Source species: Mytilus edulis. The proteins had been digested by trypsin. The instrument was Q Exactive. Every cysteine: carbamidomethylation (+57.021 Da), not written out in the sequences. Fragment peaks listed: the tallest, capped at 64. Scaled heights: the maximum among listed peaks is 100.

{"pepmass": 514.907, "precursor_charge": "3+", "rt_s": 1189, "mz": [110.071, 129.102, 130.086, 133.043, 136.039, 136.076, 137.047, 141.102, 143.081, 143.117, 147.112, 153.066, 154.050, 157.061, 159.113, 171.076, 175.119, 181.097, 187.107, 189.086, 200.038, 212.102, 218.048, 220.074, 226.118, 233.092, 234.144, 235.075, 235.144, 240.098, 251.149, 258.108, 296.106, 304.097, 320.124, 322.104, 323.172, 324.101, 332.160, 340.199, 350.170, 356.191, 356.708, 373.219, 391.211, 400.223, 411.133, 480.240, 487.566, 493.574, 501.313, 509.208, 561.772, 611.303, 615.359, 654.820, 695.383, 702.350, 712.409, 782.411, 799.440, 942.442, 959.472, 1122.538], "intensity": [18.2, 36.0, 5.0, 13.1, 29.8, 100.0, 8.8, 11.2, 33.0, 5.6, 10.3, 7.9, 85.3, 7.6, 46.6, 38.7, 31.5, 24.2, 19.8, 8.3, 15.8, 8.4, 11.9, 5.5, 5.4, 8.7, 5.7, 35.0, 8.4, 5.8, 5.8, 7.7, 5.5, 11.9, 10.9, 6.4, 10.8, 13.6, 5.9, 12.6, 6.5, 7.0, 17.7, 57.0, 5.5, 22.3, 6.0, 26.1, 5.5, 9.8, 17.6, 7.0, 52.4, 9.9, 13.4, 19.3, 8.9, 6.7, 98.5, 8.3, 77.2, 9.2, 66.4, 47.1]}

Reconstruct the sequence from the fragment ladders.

Given a precursor m/z of 514.907 and a charge of 3+, the neutral mass equals 1541.699 Da.

y series (read from the C-terminus; start 19.018, water plus a proton):
y1 175.119: +156.101 = R
y3 373.219: +198.100 = a mass that would fit P + T
y4 501.313: +128.094 = K
y5 615.359: +114.046 = N
y6 712.409: +97.050 = P
y7 799.440: +87.031 = S
y8 959.472: +160.032 = C(+57.02)
y9 1122.538: +163.066 = Y
Whole peptide (MH+) minus the last y ion: 420.17 = an open gap

b series read N-terminus first; origin at a proton (1.007):
b2 235.075: +234.068 = a mass that would fit M(+15.99) + S
b3 322.104: +87.029 = S

b 322.104 plus y 1122.538 differs from the neutral mass plus two protons by 99.07 = V

Combined: <gap 234.068>SVYCSPNK<gap 198.100>R. These steps give only the mass of each gap.

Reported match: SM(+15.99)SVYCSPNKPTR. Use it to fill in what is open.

- SM(+15.99): calculated 234.067, observed 234.068
- PT: calculated 198.100, observed 198.100
The whole peptide comes to 1541.697 Da, against 1541.699 measured.

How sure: very strong
Peak annotations: y1 +R 175.12 | y3 +PT 373.22 | y4 +K 501.31 | y5 +N 615.36 | y6 +P 712.41 | y6++ 356.71 | y7 +S 799.44 | y7++ 400.22 | y8 +C 959.47 | y8++ 480.24 | y9 +Y 1122.54 | y9++ 561.77 | y10++ +V 611.30 | y11++ +S 654.82 | b2 +SM(+15.99) 235.08 | b3 +S 322.10 | y3-NH3 356.19 | y6-NH3 695.38 | y7-NH3 782.41 | y8-NH3 942.44 | b2-CH4SO 171.08 | b3-CH4SO 258.11 | b3-H2O 304.10 | precursor-CH4SO+++ 493.57 | internal SV-CO 159.11 | internal SV 187.11 | internal PN 212.10 | internal YC-CO 296.11 | internal YC 324.10 | internal SVY-H2O 332.16 | internal PNK 340.20 | internal SVY 350.17 | internal YCS 411.13 | Imm-C(cam) 133.04 | Imm-Y 136.08